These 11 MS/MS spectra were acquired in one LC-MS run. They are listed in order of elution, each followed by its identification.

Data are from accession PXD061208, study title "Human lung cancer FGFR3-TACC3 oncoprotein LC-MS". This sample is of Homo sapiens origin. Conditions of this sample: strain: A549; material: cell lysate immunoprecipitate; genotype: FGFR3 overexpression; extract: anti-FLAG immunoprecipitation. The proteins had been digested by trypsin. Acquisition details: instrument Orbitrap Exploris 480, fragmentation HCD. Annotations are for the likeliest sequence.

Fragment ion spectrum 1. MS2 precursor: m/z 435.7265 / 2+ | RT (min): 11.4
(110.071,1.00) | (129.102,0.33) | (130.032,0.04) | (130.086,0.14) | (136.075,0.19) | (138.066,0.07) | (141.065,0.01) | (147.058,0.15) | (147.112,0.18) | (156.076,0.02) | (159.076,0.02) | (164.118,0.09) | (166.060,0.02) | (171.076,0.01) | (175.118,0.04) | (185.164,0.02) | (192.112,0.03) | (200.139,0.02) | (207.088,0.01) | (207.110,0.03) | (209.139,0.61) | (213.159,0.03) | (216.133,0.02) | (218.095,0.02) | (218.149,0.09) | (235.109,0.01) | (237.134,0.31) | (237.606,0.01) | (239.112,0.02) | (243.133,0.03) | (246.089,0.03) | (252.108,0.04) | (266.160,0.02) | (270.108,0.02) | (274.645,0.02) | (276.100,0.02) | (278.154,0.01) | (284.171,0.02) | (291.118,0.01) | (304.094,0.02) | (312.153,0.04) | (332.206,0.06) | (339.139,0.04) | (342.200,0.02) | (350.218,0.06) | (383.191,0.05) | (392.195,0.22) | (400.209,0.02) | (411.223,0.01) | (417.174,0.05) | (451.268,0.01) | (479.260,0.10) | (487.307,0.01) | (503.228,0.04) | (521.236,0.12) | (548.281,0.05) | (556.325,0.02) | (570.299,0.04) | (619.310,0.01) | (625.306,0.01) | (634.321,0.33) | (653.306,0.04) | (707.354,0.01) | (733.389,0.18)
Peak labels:
- Imm-H, 110.071
- y1-H2O, 129.102
- y1-NH3, 130.086
- y1, 147.112
- int. VI-CO, 185.164
- y2-H2O, 200.139
- a2, 209.139
- int. VI, 213.159
- int. C[+71.0371]A-CO, 218.095
- y2, 218.149
- b2, 237.134
- int. IE, 243.133
- int. C[+71.0371]A, 246.089
- int. EC[+71.0371]-CO, 276.100
- int. EC[+71.0371], 304.094
- b3-H2O, 332.206
- int. VIE, 342.200
- b3, 350.218
- y3, 392.195
- a4, 451.268
- b4, 479.260
- y4-H2O, 503.228
- y4, 521.236
- y5, 634.321
- b5, 653.306
- y6, 733.389
Possible identities: {"HVIEC[+71.0371]AK": "90%"}
Organism: Homo sapiens

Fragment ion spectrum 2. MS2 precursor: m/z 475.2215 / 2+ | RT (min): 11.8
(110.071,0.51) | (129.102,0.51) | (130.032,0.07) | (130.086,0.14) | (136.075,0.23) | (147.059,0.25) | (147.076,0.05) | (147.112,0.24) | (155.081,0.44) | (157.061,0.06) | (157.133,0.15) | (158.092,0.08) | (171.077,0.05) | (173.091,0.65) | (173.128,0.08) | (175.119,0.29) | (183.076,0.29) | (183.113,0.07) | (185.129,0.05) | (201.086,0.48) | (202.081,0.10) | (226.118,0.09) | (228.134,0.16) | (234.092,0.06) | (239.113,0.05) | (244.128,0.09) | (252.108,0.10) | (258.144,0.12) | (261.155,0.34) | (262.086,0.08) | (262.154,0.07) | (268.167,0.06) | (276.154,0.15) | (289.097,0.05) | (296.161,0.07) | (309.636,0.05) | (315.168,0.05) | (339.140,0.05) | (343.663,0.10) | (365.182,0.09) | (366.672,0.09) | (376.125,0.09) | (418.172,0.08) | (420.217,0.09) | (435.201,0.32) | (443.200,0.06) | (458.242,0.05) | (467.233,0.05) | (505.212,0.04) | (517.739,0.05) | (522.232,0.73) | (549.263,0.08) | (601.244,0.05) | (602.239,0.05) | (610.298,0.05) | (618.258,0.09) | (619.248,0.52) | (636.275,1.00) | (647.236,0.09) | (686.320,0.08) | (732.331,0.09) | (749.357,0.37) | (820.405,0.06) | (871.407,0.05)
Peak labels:
- y1-H2O, 129.102
- y1-NH3, 130.086
- y1, 147.112
- int. AL-CO, 157.133
- a2, 173.091
- b2-H2O, 183.076
- int. AL, 185.129
- b2, 201.086
- int. NS, 202.081
- int. LN, 228.134
- int. SC[+71.0371]-CO, 234.092
- y2-NH3, 244.128
- y2, 261.155
- int. SC[+71.0371], 262.086
- int. C[+71.0371]N, 289.097
- b3-H2O, 296.161
- y5-H2O++, 309.636
- y6-NH3++, 366.672
- int. NSC[+71.0371], 376.125
- y3-NH3, 418.172
- y3, 435.201
- y4, 522.232
- y5-NH3, 619.248
- y5, 636.275
- y6-NH3, 732.331
- y6, 749.357
Possible identities: {"EALNSC[+71.0371]NK": "90%"}
Organism: Homo sapiens

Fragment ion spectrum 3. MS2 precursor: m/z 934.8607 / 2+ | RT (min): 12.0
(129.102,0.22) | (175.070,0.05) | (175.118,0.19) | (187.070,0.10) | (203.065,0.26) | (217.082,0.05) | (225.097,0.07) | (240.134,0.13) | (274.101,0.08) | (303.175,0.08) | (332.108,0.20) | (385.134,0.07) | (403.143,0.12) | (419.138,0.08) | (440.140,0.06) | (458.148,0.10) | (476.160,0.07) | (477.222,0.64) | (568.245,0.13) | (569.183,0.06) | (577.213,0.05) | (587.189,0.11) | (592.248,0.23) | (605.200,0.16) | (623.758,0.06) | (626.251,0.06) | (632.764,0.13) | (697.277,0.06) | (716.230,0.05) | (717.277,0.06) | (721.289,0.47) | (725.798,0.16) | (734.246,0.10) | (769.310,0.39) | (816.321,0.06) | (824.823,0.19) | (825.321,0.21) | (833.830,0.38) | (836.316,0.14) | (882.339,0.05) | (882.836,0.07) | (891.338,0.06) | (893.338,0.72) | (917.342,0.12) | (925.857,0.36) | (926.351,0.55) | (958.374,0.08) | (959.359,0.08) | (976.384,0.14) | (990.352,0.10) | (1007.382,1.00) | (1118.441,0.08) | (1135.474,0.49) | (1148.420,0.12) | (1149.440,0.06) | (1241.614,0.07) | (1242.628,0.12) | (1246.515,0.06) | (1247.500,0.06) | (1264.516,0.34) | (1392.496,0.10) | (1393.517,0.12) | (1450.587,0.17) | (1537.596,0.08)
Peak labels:
- a2, 175.070
- y1, 175.118
- int. GE, 187.070
- b2, 203.065
- int. ES, 217.082
- int. ESG, 274.101
- y2, 303.175
- b3, 332.108
- int. ESGE, 403.143
- b4, 419.138
- b5-H2O, 458.148
- b5, 476.160
- y3, 477.222
- y9++, 568.245
- b6-H2O, 587.189
- y4, 592.248
- b6, 605.200
- y10-H2O++, 623.758
- y10++, 632.764
- y11++, 697.277
- b7-H2O, 716.230
- y12-NH3++, 717.277
- y5, 721.289
- y12++, 725.798
- b7, 734.246
- y13++, 769.310
- y14-H2O++, 824.823
- y14-NH3++, 825.321
- y14++, 833.830
- y6, 836.316
- y15-H2O++, 882.339
- y15-NH3++, 882.836
- y15++, 891.338
- y7, 893.338
- prec-H2O++, 925.857
- prec-NH3++, 926.351
- b9-H2O, 958.374
- b9-NH3, 959.359
- b9, 976.384
- y8-NH3, 990.352
- y8, 1007.382
- y9-NH3, 1118.441
- y9, 1135.474
- b11, 1148.420
- y10-H2O, 1246.515
- y10-NH3, 1247.500
- y10, 1264.516
- b13, 1392.496
- y12, 1450.587
- y13, 1537.596
Possible identities: {"SDESGEEKNGDEDC[+71.0371]QR": "90%"}
Organism: Homo sapiens

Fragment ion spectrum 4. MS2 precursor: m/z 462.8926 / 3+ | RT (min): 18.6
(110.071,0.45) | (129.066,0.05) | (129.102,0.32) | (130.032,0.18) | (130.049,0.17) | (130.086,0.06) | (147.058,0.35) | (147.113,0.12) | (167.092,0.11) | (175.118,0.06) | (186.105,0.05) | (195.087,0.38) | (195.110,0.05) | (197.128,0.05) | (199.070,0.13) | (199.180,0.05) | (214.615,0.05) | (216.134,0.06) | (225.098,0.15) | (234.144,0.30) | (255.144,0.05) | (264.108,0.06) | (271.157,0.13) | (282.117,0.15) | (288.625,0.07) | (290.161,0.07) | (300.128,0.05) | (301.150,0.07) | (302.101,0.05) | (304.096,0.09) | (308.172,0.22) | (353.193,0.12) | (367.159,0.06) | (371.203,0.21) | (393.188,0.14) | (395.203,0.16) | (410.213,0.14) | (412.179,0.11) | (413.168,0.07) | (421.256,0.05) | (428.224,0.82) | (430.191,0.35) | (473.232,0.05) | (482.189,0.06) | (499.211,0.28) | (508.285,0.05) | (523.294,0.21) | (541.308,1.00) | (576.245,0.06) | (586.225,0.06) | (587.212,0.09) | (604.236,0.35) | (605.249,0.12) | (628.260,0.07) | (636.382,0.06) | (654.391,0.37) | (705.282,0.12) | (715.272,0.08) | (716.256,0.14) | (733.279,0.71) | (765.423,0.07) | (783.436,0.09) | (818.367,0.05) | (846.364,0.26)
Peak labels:
- Imm-H, 110.071
- y1-H2O, 129.102
- y1-NH3, 130.086
- y1, 147.113
- int. GH-CO, 167.092
- y3++, 186.105
- int. GH, 195.087
- y4++, 214.615
- y2-H2O, 216.134
- int. HS, 225.098
- y2, 234.144
- int. GHS-H2O, 264.108
- y5++, 271.157
- int. GHS, 282.117
- b3, 301.150
- int. EC[+71.0371], 304.096
- int. LGH, 308.172
- y3-H2O, 353.193
- y3, 371.203
- int. LGHS, 395.203
- y4-H2O, 410.213
- b4-H2O, 412.179
- b4-NH3, 413.168
- int. LLGH, 421.256
- y4, 428.224
- b4, 430.191
- y5-H2O, 523.294
- y5, 541.308
- a5, 576.245
- b5-H2O, 586.225
- b5-NH3, 587.212
- b5, 604.236
- y6-H2O, 636.382
- y6, 654.391
- a6, 705.282
- b6-H2O, 715.272
- b6-NH3, 716.256
- b6, 733.279
- y7-H2O, 765.423
- y7, 783.436
- a7, 818.367
- b7, 846.364
Possible identities: {"KGDEC[+71.0371]ELLGHSK": "90%"}
Organism: Homo sapiens

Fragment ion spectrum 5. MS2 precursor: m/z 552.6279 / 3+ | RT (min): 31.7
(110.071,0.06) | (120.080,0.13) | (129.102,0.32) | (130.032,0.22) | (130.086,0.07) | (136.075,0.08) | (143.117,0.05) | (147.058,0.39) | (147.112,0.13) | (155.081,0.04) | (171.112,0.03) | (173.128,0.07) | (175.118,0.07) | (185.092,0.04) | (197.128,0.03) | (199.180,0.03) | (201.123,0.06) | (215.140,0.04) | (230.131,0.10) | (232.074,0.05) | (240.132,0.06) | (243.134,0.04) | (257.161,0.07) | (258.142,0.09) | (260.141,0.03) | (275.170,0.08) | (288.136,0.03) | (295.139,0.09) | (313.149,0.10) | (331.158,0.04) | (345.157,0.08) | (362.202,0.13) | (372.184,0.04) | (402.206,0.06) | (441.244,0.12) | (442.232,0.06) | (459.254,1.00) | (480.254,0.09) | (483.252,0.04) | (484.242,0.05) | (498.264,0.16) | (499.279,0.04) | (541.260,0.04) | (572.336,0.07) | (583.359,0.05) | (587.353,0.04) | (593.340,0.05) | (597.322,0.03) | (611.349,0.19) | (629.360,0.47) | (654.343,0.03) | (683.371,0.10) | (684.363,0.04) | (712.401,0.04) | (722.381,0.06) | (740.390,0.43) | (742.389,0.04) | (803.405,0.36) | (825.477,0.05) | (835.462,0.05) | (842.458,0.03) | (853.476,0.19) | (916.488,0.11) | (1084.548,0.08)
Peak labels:
- b3-H2O++, 120.080
- y1-H2O, 129.102
- y1-NH3, 130.086
- int. GL-CO, 143.117
- y1, 147.112
- int. GP, 155.081
- int. GL, 171.112
- int. SL-CO, 173.128
- int. PS, 185.092
- int. SL, 201.123
- int. LE-CO, 215.140
- y4++, 230.131
- int. C[+71.0371]G, 232.074
- b3-NH3, 240.132
- int. LE, 243.134
- b3, 257.161
- y2-NH3, 258.142
- int. LC[+71.0371]-CO, 260.141
- y2, 275.170
- int. LC[+71.0371], 288.136
- int. PSQ-H2O, 295.139
- int. PSQ, 313.149
- int. LC[+71.0371]G, 345.157
- y3, 362.202
- y7++, 402.206
- y4-H2O, 441.244
- y4-NH3, 442.232
- y4, 459.254
- b6-H2O, 480.254
- int. PGSLE, 484.242
- b6, 498.264
- y5, 572.336
- b7-H2O, 593.340
- int. PGSLEL, 597.322
- b7, 611.349
- y6, 629.360
- a8, 712.401
- b8-H2O, 722.381
- b8, 740.390
- y7, 803.405
- a9, 825.477
- b9-H2O, 835.462
- b9, 853.476
- y8, 916.488
- b11, 1084.548
Possible identities: {"KAGPGSLELC[+71.0371]GLPSQK": "90%"}
Organism: Homo sapiens

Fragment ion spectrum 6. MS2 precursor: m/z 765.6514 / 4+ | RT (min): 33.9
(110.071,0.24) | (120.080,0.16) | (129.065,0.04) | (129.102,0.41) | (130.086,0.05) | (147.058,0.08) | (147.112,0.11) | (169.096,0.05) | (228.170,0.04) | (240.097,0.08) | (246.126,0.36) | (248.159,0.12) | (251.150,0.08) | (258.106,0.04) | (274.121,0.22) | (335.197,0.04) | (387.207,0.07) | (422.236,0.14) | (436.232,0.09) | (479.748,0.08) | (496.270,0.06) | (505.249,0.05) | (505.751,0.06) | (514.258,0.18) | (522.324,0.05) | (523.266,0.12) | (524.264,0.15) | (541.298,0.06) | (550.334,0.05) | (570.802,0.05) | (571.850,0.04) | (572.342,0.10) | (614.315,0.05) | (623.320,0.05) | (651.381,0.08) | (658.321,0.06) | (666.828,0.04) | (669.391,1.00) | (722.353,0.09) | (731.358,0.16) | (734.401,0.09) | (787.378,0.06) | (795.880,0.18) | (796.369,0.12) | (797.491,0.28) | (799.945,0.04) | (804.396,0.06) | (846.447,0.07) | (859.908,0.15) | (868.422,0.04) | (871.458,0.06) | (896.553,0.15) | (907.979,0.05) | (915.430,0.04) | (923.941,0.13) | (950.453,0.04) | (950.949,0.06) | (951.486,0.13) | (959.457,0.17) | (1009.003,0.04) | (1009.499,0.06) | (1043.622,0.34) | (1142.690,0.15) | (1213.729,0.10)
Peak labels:
- Imm-H, 110.071
- Imm-F, 120.080
- int. AG, 129.065
- y1-H2O, 129.102
- y1-NH3, 130.086
- a1, 147.058
- y1, 147.112
- int. PA, 169.096
- int. VK, 228.170
- int. EQ-H2O, 240.097
- a2, 246.126
- y2, 248.159
- int. IH, 251.150
- int. EQ, 258.106
- b2, 274.121
- y7++, 335.197
- b3, 387.207
- int. PPAGV, 422.236
- b7++, 436.232
- b8++, 479.748
- a4, 496.270
- b9-H2O++, 514.258
- b9++, 523.266
- b4, 524.264
- b10-H2O++, 570.802
- y11++, 571.850
- y6, 572.342
- b11-H2O++, 614.315
- b11++, 623.320
- y7-H2O, 651.381
- y7, 669.391
- b13-H2O++, 722.353
- b13++, 731.358
- b6, 734.401
- b14++, 795.880
- y8, 797.491
- y15++, 799.945
- b15++, 859.908
- b7, 871.458
- y9, 896.553
- y17++, 907.979
- b16-NH3++, 915.430
- b16++, 923.941
- b17-H2O++, 950.453
- b17-NH3++, 950.949
- b17++, 959.457
- b18++, 1009.003
- b18++ isotope, 1009.499
- y10, 1043.622
- y11, 1142.690
- y12, 1213.729
Possible identities: {"C[+71.0371]VIHPLHSSLSSEEQQAVFVKPPAGVTK": "90%"}
Organism: Homo sapiens

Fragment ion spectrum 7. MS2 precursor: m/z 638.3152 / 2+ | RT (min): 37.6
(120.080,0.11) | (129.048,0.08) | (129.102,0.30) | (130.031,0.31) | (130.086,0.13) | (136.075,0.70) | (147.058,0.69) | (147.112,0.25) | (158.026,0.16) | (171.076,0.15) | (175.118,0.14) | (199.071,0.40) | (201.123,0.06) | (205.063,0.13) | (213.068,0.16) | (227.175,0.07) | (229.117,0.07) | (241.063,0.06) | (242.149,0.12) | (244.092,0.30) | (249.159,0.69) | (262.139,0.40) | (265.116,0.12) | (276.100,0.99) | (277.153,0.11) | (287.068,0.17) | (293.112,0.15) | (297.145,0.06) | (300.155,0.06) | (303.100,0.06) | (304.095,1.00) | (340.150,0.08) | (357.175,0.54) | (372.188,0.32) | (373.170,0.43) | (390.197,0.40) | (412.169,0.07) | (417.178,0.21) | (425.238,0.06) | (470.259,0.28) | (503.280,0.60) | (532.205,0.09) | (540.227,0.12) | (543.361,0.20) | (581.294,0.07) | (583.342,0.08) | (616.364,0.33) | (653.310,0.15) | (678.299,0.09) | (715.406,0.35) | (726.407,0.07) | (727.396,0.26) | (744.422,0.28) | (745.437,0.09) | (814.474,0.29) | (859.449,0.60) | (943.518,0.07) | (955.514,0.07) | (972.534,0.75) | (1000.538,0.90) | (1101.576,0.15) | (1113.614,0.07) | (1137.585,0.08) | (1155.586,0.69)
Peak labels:
- y1-H2O, 129.102
- y1-NH3, 130.086
- a1, 147.058
- y1, 147.112
- int. LD-CO, 201.123
- int. LL, 227.175
- int. LD, 229.117
- int. QL, 242.149
- int. DQ, 244.092
- y2, 262.139
- a2, 276.100
- b2, 304.095
- int. LDQ, 357.175
- y3-H2O, 372.188
- y3-NH3, 373.170
- y3, 390.197
- b3, 417.178
- int. LDQL, 470.259
- y4, 503.280
- b4, 532.205
- y5, 616.364
- y6-H2O, 726.407
- y6-NH3, 727.396
- y6, 744.422
- y7, 859.449
- y8-NH3, 955.514
- y8, 972.534
- y9, 1101.576
Possible identities: {"C[+71.0371]ELDQLLQDK": "90%"}
Organism: Homo sapiens
Apparently also in the isolation window: YIGEVGDIVVGR/2 at m/z 638.85, with y1 175.118, b2 277.153, y5 543.361, y7 715.406, y8 814.474, y9 943.518, y10 1000.538

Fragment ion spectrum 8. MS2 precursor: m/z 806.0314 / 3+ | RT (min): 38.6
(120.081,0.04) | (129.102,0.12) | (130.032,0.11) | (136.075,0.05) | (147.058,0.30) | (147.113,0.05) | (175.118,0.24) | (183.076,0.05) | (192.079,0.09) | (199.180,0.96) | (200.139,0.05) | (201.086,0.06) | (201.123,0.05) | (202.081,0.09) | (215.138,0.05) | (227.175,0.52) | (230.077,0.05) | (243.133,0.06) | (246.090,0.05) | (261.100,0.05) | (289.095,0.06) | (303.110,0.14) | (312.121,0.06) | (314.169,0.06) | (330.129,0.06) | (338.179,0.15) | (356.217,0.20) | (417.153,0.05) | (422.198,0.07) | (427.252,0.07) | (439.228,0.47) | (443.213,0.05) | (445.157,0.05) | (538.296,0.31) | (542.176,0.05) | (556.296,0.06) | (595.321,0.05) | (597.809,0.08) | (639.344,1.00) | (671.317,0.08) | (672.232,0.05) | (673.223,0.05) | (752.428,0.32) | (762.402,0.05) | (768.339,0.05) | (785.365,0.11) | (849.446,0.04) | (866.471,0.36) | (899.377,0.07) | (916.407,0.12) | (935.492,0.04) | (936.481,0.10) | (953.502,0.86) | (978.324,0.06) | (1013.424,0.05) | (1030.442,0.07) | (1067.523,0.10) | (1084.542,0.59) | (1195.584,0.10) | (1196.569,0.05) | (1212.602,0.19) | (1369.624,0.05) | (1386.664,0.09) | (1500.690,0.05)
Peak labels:
- Imm-Y, 136.075
- y1, 175.118
- int. EA-H2O, 183.076
- a2, 199.180
- int. EA, 201.086
- int. TV, 201.123
- int. SN, 202.081
- int. IT, 215.138
- b2, 227.175
- int. DN, 230.077
- int. IE, 243.133
- int. NM, 246.090
- int. NC[+71.0371]-CO, 261.100
- int. NC[+71.0371], 289.095
- int. C[+71.0371]Q, 303.110
- int. EAE-H2O, 312.121
- int. IEA, 314.169
- int. EAE, 330.129
- y2, 338.179
- b3, 356.217
- int. NC[+71.0371]Q, 417.153
- y3-NH3, 422.198
- b4, 427.252
- y3, 439.228
- int. IEAE, 443.213
- int. EAED, 445.157
- y4, 538.296
- b5, 556.296
- y5, 639.344
- b6, 671.317
- y6, 752.428
- b7-NH3, 768.339
- b7, 785.365
- y7-NH3, 849.446
- y7, 866.471
- b8-NH3, 899.377
- b8, 916.407
- y8-H2O, 935.492
- y8-NH3, 936.481
- y8, 953.502
- b9-NH3, 1013.424
- b9, 1030.442
- y9-NH3, 1067.523
- y9, 1084.542
- y10-NH3, 1195.584
- y10, 1212.602
- y11-NH3, 1369.624
- y12, 1500.690
Possible identities: {"LIEAEDNMNC[+71.0371]QMSNITVTYR": "90%"}
Organism: Homo sapiens

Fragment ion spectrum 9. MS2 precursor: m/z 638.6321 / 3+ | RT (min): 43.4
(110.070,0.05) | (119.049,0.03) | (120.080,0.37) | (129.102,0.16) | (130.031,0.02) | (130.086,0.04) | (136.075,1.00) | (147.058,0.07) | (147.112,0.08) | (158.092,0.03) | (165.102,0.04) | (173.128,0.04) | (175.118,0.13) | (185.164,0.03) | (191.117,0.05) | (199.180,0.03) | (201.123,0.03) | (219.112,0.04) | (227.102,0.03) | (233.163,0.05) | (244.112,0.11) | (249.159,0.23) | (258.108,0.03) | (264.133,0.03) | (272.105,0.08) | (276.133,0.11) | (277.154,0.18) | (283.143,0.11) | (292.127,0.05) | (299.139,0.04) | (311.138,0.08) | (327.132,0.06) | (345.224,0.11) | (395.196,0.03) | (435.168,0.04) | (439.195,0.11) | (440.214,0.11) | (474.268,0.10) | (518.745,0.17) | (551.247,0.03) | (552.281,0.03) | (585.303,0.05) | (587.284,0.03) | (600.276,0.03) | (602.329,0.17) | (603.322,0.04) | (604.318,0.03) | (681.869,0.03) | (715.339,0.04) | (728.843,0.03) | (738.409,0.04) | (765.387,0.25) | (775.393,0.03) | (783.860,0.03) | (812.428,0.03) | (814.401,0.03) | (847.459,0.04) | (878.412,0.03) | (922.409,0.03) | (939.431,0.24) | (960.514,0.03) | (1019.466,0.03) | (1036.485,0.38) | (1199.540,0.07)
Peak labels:
- Imm-F, 120.080
- Imm-Y, 136.075
- y1-NH3, 158.092
- y1, 175.118
- int. PC[+71.0371]-CO, 244.112
- a2, 249.159
- int. QE, 258.108
- int. QY-CO, 264.133
- int. PC[+71.0371], 272.105
- int. FQ, 276.133
- b2, 277.154
- int. YF-CO, 283.143
- int. QY, 292.127
- int. YY-CO, 299.139
- int. YF, 311.138
- int. YY, 327.132
- y3, 345.224
- int. YPC[+71.0371], 435.168
- int. YFQ, 439.195
- b3, 440.214
- y4, 474.268
- y8++, 518.745
- y5-NH3, 585.303
- b4, 587.284
- y9++, 600.276
- y5, 602.329
- b5, 715.339
- y11-H2O++, 728.843
- y6, 765.387
- b6, 878.412
- y7-NH3, 922.409
- y7, 939.431
- y8-NH3, 1019.466
- y8, 1036.485
- y9, 1199.540
Possible identities: {"LYYFQYPC[+71.0371]YQEGLR": "90%"}
Organism: Homo sapiens

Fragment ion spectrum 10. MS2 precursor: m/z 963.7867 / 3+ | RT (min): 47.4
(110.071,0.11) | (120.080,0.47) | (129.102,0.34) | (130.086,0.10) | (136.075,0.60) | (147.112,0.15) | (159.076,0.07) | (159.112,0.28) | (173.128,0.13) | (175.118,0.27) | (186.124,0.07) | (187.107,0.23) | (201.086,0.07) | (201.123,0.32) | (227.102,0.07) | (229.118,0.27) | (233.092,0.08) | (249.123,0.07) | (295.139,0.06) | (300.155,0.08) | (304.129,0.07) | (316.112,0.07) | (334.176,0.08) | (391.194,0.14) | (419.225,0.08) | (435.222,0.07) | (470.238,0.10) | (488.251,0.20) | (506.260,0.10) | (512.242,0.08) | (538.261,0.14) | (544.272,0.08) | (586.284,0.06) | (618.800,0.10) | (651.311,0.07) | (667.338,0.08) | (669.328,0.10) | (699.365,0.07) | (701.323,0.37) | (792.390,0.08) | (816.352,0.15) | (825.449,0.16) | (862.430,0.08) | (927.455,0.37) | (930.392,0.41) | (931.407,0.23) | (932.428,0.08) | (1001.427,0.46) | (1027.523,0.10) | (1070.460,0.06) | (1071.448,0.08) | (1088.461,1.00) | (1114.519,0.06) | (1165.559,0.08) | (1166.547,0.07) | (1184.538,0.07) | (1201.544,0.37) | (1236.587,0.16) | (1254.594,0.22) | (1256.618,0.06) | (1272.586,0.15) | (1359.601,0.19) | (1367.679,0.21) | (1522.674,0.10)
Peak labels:
- Imm-F, 120.080
- Imm-Y, 136.075
- int. SA, 159.076
- a2, 159.112
- int. SI-CO, 173.128
- y1, 175.118
- int. GK, 186.124
- b2, 187.107
- int. SI, 201.123
- int. FT, 249.123
- b3, 334.176
- y3, 391.194
- int. VFTA, 419.225
- b4, 435.222
- b5-H2O, 488.251
- b5, 506.260
- y4, 538.261
- b12-H2O++, 618.800
- b6-H2O, 651.311
- b6, 669.328
- y5, 701.323
- y6, 816.352
- y7, 930.392
- y8, 1001.427
- y9-H2O, 1070.460
- y9, 1088.461
- y10, 1201.544
- b12-H2O, 1236.587
- b12, 1254.594
- y11, 1272.586
- y12, 1359.601
- b13, 1367.679
- y13, 1522.674
Possible identities: {"SVFTAYGKPSESIYSALSANDYFSER": "99%"}
Modified residues: none
Error: -4.2 ppm
Cleavages seen: 18 of 25
Organism: Homo sapiens

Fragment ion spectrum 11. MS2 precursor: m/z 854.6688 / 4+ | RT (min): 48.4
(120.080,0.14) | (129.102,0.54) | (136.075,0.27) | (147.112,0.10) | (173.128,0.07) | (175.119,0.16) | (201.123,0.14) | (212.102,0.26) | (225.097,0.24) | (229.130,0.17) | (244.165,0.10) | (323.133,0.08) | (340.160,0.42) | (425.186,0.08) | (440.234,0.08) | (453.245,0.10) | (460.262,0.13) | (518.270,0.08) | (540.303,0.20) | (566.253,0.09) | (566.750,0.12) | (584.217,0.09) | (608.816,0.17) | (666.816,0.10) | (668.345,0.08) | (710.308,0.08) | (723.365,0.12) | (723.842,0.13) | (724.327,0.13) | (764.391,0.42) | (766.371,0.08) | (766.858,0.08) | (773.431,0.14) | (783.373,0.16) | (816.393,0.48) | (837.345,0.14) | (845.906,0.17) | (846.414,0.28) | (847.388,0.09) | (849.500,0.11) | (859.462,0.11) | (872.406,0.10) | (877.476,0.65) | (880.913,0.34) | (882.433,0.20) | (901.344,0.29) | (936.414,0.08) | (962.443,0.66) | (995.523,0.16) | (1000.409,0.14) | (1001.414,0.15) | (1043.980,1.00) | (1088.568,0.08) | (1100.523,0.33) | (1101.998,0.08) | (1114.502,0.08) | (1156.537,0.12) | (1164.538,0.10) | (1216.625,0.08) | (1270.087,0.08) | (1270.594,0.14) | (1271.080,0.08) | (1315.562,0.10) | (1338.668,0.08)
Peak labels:
- Imm-Y, 136.075
- y1, 175.119
- b4++, 212.102
- b2, 225.097
- int. PNQ, 340.160
- int. IPNQ, 453.245
- y3, 460.262
- b5-H2O, 518.270
- int. PTILD, 540.303
- b11++, 608.816
- y11++, 666.816
- y12++, 723.365
- b7, 764.391
- y6, 773.431
- y14++, 816.393
- b8-H2O, 859.462
- y15-NH3++, 872.406
- b8, 877.476
- y15++, 880.913
- y16++, 962.443
- y17++, 1043.980
- b10, 1088.568
- y18++, 1100.523
- y19++, 1164.538
- b11, 1216.625
- y21++, 1270.087
- y21++ isotope, 1270.594
Possible identities: {"SHPTILDIPNQLYYEGELQAC[+71.0371]ADVVDRER": "90%"}
Organism: Homo sapiens